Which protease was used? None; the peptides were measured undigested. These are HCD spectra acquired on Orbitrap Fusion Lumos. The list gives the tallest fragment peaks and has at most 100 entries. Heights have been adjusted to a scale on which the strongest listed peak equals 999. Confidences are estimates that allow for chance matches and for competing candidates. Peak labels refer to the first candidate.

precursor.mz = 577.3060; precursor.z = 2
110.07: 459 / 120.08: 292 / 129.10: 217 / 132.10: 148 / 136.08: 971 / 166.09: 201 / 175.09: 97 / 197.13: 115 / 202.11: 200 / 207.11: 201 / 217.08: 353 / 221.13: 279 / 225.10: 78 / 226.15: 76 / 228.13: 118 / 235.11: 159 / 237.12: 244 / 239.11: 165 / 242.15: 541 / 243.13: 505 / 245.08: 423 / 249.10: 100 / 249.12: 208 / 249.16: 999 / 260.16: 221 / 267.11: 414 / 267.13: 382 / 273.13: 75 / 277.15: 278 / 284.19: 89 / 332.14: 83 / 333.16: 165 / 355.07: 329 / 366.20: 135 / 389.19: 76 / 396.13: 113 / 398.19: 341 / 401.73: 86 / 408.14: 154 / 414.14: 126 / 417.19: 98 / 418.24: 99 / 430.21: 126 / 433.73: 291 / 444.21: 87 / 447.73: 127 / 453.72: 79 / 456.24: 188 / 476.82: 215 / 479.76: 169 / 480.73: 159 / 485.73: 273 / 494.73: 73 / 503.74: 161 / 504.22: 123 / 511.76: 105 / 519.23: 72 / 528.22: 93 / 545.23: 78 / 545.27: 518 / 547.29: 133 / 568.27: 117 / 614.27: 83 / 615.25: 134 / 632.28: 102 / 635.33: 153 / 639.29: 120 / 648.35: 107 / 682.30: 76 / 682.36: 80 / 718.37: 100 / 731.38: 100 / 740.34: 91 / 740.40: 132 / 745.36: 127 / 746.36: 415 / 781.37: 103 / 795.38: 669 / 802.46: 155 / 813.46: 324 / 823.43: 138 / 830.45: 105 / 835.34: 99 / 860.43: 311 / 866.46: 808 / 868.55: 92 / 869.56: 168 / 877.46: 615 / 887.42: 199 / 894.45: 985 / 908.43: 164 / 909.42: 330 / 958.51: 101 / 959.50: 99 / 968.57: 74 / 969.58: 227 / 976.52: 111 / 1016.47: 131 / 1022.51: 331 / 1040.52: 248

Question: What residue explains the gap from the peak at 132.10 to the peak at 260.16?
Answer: A difference of 128.06 is observed; it matches glutamine (Q), residue mass 128.06.

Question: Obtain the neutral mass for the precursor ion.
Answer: 1152.597 Da, where the mass equals 2 times (m/z − 1.00728).

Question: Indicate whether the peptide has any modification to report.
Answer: Yes, modified as follows: oxidation on M6.

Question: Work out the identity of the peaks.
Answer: 132.10 is y1, 136.08 is Y immonium, 242.15 is y2-H2O, 243.13 is y2-NH3, 249.16 is a2, 260.16 is y2, 277.15 is b2, 389.19 is b6-H2O 2+, 398.19 is b6 2+, 447.73 is b7 2+, 511.76 is b8 2+, 519.23 is int(NRTM[+15.9949]), 547.29 is b4, 648.35 is b5, 731.38 is b6-CH4SO, 795.38 is b6, 813.46 is y7-CH4SO, 830.45 is b7-CH4SO, 860.43 is y7-NH3, 866.46 is a7, 877.46 is y7, 894.45 is b7, 958.51 is b8-CH4SO, 976.52 is y8-CH4SO, 1022.51 is b8, 1040.52 is y8

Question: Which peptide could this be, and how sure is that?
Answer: LYNRTM[+15.9949]VQL
Match confidence: firm
Also possible: none
Probably co-isolated: DEYIQSHNF, charge 2, m/z 576.75; its peaks: 166.09 is y1, 245.08 is b2, 408.14 is b3, 417.19 is y3, 504.22 is y4, 632.28 is y5, 745.36 is y6, 908.43 is y7